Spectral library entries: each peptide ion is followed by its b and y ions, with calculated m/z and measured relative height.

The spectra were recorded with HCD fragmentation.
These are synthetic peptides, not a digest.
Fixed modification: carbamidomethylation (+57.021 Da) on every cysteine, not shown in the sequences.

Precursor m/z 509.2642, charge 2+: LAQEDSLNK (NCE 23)
[147.113,55] = y1; [185.128,544] = b2;
[261.156,93] = y2; [313.187,173] = b3;
[374.240,31] = y3; [417.204,999] = y7++;
[442.230,77] = b4; [452.722,184] = y8++;
[461.272,82] = y4; [557.257,37] = b5;
[576.299,171] = y5; [644.289,20] = b6;
[705.341,449] = y6; [757.373,26] = b7;
[833.400,686] = y7; [871.416,11] = b8;
[904.437,288] = y8

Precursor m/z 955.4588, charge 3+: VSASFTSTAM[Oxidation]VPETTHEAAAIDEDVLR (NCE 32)
[175.119,164] = y1; [187.108,205] = b2;
[258.145,89] = b3; [288.203,53] = y2;
[345.177,95] = b4; [387.271,253] = y3;
[492.245,53] = b5; [502.298,95] = y4;
[631.341,300] = y5; [669.836,101] = y12++;
[746.368,188] = y6; [770.884,94] = y14++;
[835.405,51] = y15++; [852.410,29] = b9;
[859.452,145] = y7; [883.931,999] = y16++;
[930.489,234] = y8; [933.466,223] = y17++;
[1001.526,238] = y9; [1006.983,133] = y18++;
[1042.502,79] = y19++; [1072.563,429] = y10;
[1093.026,95] = y20++; [1098.514,31] = b11;
[1136.542,175] = y21++; [1187.066,95] = y22++;
[1201.606,282] = y11; [1260.600,60] = y23++;
[1338.665,208] = y12; [1339.634,171] = y25++;
[1439.713,109] = y13; [1540.760,91] = y14;
[1669.803,35] = y15; [1766.856,489] = y16

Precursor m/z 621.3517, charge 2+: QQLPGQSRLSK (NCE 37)
[147.113,29] = y1; [234.145,27] = y2;
[257.124,208] = b2; [347.229,5] = y3;
[370.208,83] = b3; [388.225,13] = y7++;
[436.751,225] = y8++; [493.293,18] = y9++;
[503.330,7] = y4; [548.299,55] = b10++;
[590.362,52] = y5; [718.421,33] = y6;
[775.442,140] = y7; [872.495,999] = y8;
[985.579,222] = y9; [1113.637,6] = y10

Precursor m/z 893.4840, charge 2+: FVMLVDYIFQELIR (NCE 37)
[175.119,509] = y1; [247.144,999] = b2;
[288.203,61] = y2; [378.185,310] = b3;
[401.287,92] = y3; [530.330,62] = y4;
[658.388,74] = y5; [805.457,368] = y6;
[918.541,229] = y7; [1081.604,556] = y8;
[1196.631,656] = y9; [1295.699,454] = y10;
[1408.783,206] = y11

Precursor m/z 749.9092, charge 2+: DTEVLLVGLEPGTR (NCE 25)
[175.119,10] = y1; [217.082,22] = b2;
[276.167,2] = y2; [333.188,6] = y3;
[346.124,155] = b3; [414.732,2] = y8++;
[430.241,399] = y4; [445.193,227] = b4;
[471.274,2] = y9++; [527.816,6] = y10++;
[558.277,287] = b5; [559.283,235] = y5;
[577.351,3] = y11++; [641.872,3] = y12++;
[671.361,355] = b6; [672.367,219] = y6;
[729.389,999] = y7; [770.429,219] = b7;
[827.451,114] = b8; [828.457,499] = y8;
[940.535,58] = b9; [941.541,320] = y9;
[1054.625,225] = y10; [1069.578,46] = b10;
[1153.694,41] = y11; [1282.737,9] = y12

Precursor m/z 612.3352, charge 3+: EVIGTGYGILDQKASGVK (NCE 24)
[147.113,13] = y1; [229.118,208] = b2;
[246.181,2] = y2; [303.203,4] = y3;
[342.202,28] = b3; [359.216,15] = y7++;
[390.235,8] = y4; [399.224,8] = b4;
[416.730,10] = y8++; [461.272,10] = y5;
[473.272,21] = y9++; [500.271,3] = b5;
[529.814,6] = y10++; [558.325,85] = y11++;
[589.367,7] = y6; [639.856,64] = y12++;
[668.367,407] = y13++; [717.425,16] = y7;
[718.891,198] = y14++; [747.402,999] = y15++;
[777.378,6] = b8; [803.944,623] = y16++;
[832.452,30] = y8; [853.478,5] = y17++;
[890.462,6] = b9; [945.536,33] = y9;
[1115.642,13] = y11